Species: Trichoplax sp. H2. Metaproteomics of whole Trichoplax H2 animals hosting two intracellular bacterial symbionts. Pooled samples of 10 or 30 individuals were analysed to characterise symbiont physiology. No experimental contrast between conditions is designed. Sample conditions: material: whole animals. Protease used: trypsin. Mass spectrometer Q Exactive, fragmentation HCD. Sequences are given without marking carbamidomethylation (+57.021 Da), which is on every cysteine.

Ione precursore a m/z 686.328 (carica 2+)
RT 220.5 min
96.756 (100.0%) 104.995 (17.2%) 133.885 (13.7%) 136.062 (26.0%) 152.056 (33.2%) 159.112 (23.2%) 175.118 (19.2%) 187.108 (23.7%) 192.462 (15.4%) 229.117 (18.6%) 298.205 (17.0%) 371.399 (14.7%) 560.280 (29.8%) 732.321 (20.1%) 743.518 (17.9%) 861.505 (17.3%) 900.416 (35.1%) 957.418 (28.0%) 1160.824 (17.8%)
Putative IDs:
1. VSVEGPAGDANAER (90%)
Modifications: none | Formula: C55H90N18O23 | Calculated monoisotopic mass: 1370.6426 Da | Bonds covered: 5 of 13 | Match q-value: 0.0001 | Source protein: MHD domain-containing protein (TRIADDRAFT_64000, B3RZ74) | Location: 218-231 | Observed mass: 1370.641 Da
Peak identities:
| m/z | ion |
|---|---|
| 175.118 | y1 +R |
| 560.280 | y5 |
| 732.321 | y7 +GD |
| 900.416 | y9 +PA |
| 187.108 | b2 +VS |
| 159.112 | a2 |